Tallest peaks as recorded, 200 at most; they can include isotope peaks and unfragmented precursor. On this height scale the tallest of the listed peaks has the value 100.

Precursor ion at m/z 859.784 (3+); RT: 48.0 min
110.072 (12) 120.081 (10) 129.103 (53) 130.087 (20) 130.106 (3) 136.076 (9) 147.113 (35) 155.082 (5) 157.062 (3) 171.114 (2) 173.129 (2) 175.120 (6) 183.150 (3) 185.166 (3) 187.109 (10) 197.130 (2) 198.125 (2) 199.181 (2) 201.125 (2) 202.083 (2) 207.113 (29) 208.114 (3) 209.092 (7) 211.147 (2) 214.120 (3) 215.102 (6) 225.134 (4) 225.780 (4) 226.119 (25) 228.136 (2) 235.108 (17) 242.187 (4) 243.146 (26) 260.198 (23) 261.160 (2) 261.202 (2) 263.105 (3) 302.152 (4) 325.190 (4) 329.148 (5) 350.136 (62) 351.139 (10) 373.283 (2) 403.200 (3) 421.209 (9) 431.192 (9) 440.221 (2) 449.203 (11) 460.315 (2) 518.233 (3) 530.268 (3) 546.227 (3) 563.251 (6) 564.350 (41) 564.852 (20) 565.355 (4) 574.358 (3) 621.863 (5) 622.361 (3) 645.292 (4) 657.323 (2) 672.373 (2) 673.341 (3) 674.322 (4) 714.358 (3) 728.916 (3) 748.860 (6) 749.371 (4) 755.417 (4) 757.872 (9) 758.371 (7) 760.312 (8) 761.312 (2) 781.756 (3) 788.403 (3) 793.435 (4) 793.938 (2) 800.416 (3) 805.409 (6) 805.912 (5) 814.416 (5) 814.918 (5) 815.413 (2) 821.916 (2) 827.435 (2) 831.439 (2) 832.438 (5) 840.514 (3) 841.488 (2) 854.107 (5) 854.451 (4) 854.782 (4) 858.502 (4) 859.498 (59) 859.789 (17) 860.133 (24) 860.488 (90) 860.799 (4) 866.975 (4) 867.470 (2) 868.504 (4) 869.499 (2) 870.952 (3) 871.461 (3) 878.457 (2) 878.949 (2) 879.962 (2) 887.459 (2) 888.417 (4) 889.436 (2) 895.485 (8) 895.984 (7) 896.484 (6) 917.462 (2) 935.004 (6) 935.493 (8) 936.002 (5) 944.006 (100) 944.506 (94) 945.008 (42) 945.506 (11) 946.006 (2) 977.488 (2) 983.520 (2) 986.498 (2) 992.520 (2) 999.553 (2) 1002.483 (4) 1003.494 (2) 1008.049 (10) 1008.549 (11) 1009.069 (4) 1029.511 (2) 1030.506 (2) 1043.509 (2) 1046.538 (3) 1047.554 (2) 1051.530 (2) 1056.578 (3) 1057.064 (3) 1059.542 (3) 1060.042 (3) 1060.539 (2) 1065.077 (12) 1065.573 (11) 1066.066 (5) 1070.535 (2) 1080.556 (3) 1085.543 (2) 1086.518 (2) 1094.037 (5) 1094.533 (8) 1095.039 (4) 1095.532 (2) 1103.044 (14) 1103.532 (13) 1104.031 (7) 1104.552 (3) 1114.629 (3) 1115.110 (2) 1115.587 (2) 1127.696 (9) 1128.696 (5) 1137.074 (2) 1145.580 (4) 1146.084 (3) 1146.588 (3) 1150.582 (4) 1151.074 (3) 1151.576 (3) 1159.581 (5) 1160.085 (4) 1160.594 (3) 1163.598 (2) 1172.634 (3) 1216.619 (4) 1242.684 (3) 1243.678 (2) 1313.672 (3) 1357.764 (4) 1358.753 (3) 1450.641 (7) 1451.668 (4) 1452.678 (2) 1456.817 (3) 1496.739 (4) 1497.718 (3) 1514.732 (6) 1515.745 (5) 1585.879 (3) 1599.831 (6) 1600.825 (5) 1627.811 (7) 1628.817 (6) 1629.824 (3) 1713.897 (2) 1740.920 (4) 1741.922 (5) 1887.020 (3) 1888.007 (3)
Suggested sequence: SFDVNKPGFEVDDIRGGVAGGSILK, probability 99%
Calculated monoisotopic mass: 2576.3235 Da; Share of listed intensity explained: 63%; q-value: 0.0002
Annotated peaks:
ion	m/z
F immonium	120.081
y1-H2O	129.103
y1-NH3	130.087
y1-H2O isotope	130.106
y1	147.113
internal PG	155.082
internal VA	171.114
internal SI-CO	173.129
internal DV-CO	187.109
internal SI	201.125
internal GGS	202.083
a2	207.113
a2 isotope	208.114
internal VN	214.120
internal DV	215.102
internal GVA	228.136
b2	235.108
y2-H2O	242.187
internal NK	243.146
y2	260.198
y2 isotope	261.202
internal FD	263.105
internal PGF	302.152
internal DVN	329.148
b3	350.136
b3 isotope	351.139
y3	373.283
a4	421.209
b4-H2O	431.192
b4	449.203
y4	460.315
b5-NH3	546.227
b5	563.251
y12++	564.350
y12++ isotope	564.852
y12++ 2nd isotope	565.355
y6	574.358
y13++	621.863
y13++ isotope	622.361
internal PGFEVD	645.292
b6-H2O	673.341
b6-NH3	674.322
y15++	728.916
y23+++	781.756
b7	788.403
y16++	793.435
y16++ isotope	793.938
y10-NH3	841.488
prec-NH3+++	854.107
prec+++	859.789
y17++	866.975
y17++ isotope	867.470
y18++	895.485
y18++ isotope	895.984
y18++ 2nd isotope	896.484
y19-H2O++	935.004
y19-NH3++	935.493
y19-NH3++ isotope	936.002
y19++	944.006
y19++ isotope	944.506
y19++ 2nd isotope	945.008
y19++ 3rd isotope	945.506
y20-NH3++	999.553
y20++	1008.049
y20++ isotope	1008.549
y21-NH3++	1056.578
y21++	1065.077
y21++ isotope	1065.573
y21++ 2nd isotope	1066.066
b22-H2O++	1094.037
b22-NH3++	1094.533
b22-NH3++ isotope	1095.039
b22-NH3++ 2nd isotope	1095.532
b22++	1103.044
b10-H2O	1103.532
y12	1127.696
y12 isotope	1128.696
b23-H2O++	1150.582
b23-H2O++ isotope	1151.074
b23-H2O++ 2nd isotope	1151.576
b23++	1159.581
b23++ isotope	1160.085
b23++ 2nd isotope	1160.594
y23-NH3++	1163.598
y14	1357.764
b13	1450.641
y15	1456.817
y16	1585.879
y19	1887.020
y19 isotope	1888.007

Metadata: Proteins were cut into peptides with trypsin. Frag. method: HCD.